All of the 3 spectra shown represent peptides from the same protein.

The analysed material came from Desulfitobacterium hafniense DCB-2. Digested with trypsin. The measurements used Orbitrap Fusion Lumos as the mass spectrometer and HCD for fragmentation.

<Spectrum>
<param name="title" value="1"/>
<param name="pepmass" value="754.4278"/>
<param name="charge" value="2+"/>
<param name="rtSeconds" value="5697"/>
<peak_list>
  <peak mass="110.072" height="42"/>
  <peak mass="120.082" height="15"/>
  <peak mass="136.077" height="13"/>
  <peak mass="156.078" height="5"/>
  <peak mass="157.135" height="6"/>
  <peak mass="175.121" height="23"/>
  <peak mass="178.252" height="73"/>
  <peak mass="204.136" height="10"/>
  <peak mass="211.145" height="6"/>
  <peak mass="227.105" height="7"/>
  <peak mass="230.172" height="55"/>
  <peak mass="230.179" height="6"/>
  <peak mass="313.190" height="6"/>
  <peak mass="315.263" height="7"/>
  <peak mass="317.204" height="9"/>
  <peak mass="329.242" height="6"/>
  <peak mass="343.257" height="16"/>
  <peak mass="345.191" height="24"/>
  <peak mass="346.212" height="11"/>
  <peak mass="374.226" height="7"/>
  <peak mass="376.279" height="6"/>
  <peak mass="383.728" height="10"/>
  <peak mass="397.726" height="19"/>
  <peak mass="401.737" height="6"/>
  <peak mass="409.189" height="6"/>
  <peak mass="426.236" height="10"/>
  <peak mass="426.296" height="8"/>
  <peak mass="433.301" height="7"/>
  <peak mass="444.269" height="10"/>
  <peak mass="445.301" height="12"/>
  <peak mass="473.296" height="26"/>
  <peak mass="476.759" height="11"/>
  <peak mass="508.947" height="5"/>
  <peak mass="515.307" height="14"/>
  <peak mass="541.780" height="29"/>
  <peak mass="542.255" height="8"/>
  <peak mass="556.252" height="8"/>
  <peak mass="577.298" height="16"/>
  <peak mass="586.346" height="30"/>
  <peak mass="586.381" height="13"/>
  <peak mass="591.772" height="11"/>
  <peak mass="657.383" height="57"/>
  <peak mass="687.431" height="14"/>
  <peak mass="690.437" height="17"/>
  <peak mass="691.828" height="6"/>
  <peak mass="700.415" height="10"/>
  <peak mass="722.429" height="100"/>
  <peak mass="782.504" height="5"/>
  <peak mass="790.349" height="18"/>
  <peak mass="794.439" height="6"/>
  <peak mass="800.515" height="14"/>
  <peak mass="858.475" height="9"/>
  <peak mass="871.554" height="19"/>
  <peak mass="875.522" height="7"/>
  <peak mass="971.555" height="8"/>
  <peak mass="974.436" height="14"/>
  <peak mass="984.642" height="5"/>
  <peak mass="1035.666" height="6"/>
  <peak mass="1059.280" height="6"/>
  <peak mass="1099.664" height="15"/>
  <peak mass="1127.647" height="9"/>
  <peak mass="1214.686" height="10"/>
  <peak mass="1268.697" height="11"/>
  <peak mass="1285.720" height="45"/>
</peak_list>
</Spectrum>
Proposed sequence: (+229.16)-SGVLTLALDSM(+15.99)R (0.99)
Marked peaks:
- y1, 175.121
- y3, 409.189
- b1, 317.204
- b2, 374.226
- b3, 473.296
- b4, 586.381
- b5, 687.431
- b6, 800.515
- b7, 871.554
- b8, 984.642
- b9, 1099.664
- y3-CH4SO, 345.191
- y8-CH4SO, 858.475
- y9-CH4SO, 971.555
- y11-CH4SO, 1127.647
- b6-H2O, 782.504
- a3, 445.301
- p-CH4SO++, 722.429
- intact tag, 230.172

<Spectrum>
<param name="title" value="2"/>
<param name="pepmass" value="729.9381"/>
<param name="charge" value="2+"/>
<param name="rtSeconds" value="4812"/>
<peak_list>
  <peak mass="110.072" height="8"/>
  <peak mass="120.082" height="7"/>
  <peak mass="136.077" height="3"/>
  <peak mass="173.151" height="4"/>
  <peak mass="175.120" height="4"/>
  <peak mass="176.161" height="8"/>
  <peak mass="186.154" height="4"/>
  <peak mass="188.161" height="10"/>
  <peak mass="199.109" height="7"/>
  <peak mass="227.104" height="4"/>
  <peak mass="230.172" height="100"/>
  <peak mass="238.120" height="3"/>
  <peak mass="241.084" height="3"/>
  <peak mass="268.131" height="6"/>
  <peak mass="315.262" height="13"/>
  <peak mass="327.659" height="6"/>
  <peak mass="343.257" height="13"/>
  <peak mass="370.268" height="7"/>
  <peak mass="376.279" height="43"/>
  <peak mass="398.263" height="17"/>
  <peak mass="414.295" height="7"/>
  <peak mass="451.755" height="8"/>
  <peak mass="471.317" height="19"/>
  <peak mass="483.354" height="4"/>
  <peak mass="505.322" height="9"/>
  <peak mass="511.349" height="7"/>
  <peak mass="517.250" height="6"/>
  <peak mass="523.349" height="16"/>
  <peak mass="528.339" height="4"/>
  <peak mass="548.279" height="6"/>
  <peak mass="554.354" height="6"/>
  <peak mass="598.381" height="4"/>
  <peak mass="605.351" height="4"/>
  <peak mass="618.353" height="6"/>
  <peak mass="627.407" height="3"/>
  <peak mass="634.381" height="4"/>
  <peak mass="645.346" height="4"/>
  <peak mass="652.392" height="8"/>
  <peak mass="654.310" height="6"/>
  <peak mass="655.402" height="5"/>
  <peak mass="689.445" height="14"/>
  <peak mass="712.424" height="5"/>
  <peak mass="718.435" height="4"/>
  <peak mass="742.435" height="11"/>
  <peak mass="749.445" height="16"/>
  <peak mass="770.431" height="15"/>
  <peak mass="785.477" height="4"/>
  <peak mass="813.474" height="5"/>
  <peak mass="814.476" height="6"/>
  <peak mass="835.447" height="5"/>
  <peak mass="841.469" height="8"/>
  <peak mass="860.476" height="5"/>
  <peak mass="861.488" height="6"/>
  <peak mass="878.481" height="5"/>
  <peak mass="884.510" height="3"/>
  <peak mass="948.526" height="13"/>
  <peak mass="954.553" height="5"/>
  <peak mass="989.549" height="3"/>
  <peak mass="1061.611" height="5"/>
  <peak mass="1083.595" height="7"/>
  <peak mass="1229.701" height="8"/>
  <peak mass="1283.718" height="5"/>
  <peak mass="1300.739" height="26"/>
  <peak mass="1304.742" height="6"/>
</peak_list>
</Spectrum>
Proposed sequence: (+229.16)-PALSGDALEK(+229.16) (0.99)
Marked peaks:
- y1, 376.279
- y2, 505.322
- y4, 689.445
- y6, 861.488
- y7, 948.526
- y8, 1061.611
- b2, 398.263
- b3, 511.349
- b4, 598.381
- b5, 655.402
- b6, 770.431
- b7, 841.469
- b8, 954.553
- b9, 1083.595
- a2, 370.268
- a3, 483.354
- a5, 627.407
- a6, 742.435
- a7, 813.474
- intact tag, 230.172

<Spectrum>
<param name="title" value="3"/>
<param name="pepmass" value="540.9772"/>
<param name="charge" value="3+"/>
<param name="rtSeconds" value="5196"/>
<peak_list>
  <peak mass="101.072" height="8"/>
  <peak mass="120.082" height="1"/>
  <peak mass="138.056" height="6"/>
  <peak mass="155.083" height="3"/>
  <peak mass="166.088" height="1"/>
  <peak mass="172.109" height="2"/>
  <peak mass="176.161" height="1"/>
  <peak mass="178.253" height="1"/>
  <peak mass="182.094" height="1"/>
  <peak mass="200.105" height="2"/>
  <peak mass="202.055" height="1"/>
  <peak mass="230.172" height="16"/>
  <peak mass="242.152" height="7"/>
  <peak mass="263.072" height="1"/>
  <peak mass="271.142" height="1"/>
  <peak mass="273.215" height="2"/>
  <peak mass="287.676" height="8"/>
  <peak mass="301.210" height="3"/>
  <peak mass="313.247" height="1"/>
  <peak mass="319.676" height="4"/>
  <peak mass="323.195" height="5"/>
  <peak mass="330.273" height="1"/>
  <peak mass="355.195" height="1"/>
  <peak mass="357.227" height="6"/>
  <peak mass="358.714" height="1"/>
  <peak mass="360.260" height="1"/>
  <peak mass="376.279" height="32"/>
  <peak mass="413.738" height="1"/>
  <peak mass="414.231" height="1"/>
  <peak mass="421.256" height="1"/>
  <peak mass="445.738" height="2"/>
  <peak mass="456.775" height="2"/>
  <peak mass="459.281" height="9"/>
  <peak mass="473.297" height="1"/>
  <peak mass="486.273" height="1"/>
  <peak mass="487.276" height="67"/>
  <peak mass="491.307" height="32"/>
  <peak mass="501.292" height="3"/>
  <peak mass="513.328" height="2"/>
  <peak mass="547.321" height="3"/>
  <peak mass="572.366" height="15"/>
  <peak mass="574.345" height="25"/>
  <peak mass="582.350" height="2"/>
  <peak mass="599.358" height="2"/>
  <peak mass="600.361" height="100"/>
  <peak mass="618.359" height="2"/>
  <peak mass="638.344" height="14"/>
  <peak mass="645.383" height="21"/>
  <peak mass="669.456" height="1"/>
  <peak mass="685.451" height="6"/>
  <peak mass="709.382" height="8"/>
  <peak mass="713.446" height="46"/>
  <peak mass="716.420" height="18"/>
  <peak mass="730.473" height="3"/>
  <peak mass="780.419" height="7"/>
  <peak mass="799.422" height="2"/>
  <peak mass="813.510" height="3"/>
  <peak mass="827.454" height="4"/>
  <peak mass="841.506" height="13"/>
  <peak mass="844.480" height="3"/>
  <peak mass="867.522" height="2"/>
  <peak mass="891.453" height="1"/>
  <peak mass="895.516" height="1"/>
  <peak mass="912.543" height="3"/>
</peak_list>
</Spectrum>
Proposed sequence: (+229.16)-AGEILQAAM(+15.99)DK(+229.16) (0.99)
Marked peaks:
- y1, 376.279
- y2, 491.307
- y3, 638.344
- y3++, 319.676
- y4, 709.382
- y4++, 355.195
- y5, 780.419
- b1, 301.210
- b3, 487.276
- b4, 600.361
- b5, 713.446
- b6, 841.506
- b7, 912.543
- y2-H2O, 473.297
- y3-CH4SO, 574.345
- y3-CH4SO++, 287.676
- y4-CH4SO, 645.383
- y4-CH4SO++, 323.195
- y5-CH4SO, 716.420
- y6-CH4SO, 844.480
- y6-NH3, 891.453
- y6-H2O++, 445.738
- b4-H2O, 582.350
- b7-NH3, 895.516
- a1, 273.215
- a3, 459.281
- a4, 572.366
- a5, 685.451
- a6, 813.510
- QA-CO internal, 172.109
- QA internal, 200.105
- LQ internal, 242.152
- M(+15.99)D internal, 263.072
- QAA internal, 271.142
- immonium Q, 101.072
- intact tag, 230.172

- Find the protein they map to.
  Cobalamin B12-binding domain protein (Dhaf_0720, B8FVZ8).

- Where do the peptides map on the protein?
  AGEILQAAMDK (66-76), PALSGDALEK (79-88), SGVLTLALDSMR (147-158).

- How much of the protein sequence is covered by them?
  16% of the protein: 33 of 211 residues.